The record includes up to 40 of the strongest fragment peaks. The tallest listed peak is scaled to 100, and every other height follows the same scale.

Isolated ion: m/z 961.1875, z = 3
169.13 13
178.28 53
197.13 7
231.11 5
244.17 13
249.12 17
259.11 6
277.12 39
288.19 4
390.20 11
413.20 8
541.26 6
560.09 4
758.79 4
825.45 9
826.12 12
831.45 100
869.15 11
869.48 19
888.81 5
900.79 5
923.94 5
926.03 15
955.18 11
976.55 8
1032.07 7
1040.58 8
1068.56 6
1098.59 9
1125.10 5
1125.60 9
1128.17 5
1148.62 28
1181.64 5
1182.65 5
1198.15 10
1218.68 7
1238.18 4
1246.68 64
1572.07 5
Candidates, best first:
#1 EFLPVTDQTPALTLHEGNTPLIHLPK: 90%
Calculated mass: 2880.5385 Da
Mass error: +0.7 ppm
Matched intensity: 73%
Bond coverage: 9 of 25
Neutral mass: 2880.541 Da
Peak annotations:
- 831.45: y23(3+)
- 1246.68: y23(2+)
- 277.12: b2
- 1148.62: y21(2+)
- 869.48: y24(3+) 13C
- 249.12: a2
- 926.03: y17(2+)
- 244.17: y2
- 169.13: PV-CO internal
- 390.20: b3
- 869.15: y24(3+)
- 955.18: precursor-H2O(3+)
- 1198.15: y22(2+)
- 413.20: PVTD internal
- 1040.58: y19(2+)
- 976.55: y18(2+)
- 197.13: PV internal
- 1218.68: y11
- 1032.07: y19-NH3(2+)
- 541.26: PVTDQ internal
- 259.11: b2-H2O
- 1238.18: y23-NH3(2+)

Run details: Sample origin: Bacillus subtilis subsp. subtilis str. 168. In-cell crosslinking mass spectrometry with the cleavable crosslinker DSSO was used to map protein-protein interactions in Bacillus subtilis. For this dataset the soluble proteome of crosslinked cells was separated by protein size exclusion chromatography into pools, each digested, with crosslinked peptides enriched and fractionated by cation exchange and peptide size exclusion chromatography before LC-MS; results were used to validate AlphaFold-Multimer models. Experimental condition: strain: 168; material: cells, soluble proteome; treatment: in-cell crosslinking with DSSO; extract: crosslinked peptides enriched by cation exchange and size exclusion chromatography. The proteins were cleaved with trypsin. Instrument of acquisition: Orbitrap Fusion Lumos.